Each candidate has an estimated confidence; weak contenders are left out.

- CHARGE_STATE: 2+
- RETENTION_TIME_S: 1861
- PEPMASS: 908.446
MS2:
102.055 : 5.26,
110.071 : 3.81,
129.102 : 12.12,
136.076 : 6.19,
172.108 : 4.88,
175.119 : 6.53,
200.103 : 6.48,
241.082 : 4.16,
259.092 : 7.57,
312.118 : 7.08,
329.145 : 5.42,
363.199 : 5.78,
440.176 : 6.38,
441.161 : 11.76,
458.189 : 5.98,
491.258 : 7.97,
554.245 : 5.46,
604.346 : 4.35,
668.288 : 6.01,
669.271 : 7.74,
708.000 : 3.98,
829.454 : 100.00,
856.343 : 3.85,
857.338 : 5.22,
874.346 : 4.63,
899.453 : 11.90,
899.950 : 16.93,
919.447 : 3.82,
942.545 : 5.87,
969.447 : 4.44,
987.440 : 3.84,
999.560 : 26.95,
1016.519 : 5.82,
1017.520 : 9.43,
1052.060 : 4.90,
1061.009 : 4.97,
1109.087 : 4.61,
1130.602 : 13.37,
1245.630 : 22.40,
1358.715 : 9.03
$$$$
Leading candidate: QAEELDMGIPQIQSTR
Conf.: 99%
Formula: C75H126N22O28S | Explained intensity: 82% | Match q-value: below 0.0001 | Protein match: Aspartyl/glutamyl-tRNA(Asn/Gln) amidotransferase subunit B (gatB, B2UMA7) | Protein positions: 245-260 | Species: Akkermansia muciniphila | Order taken from the database: Q1-A2, P10-Q11, S14-T15
Identified fragments: 102.055 immonium E; 172.108 a2; 175.119 y1; 200.103 b2; 241.082 internal-EE-H2O; 259.092 internal-EE; 312.118 b3-NH3; 329.145 b3; 363.199 y3; 440.176 b4-H2O; 441.161 b4-NH3; 458.189 b4; 491.258 y4; 554.245 b5-NH3; 604.346 y5; 668.288 b6-H2O; 669.271 b6-NH3; 829.454 y7; 857.338 b8-NH3; 899.453 parent-H2O²⁺; 899.950 parent-H2O²⁺ iso1; 942.545 y8; 987.440 b9; 999.560 y9; 1130.602 y10; 1245.630 y11; 1358.715 y12

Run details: The biological source of the sample is Akkermansia muciniphila ATCC BAA-835. Experimental condition: strain: MucT (ATCC BAA-835); material: cells; medium: basal medium; treatment: vehicle control; time: 12 h. Proteins were proteolysed with trypsin. Instrument: Orbitrap Exploris 480 (fragmentation by HCD).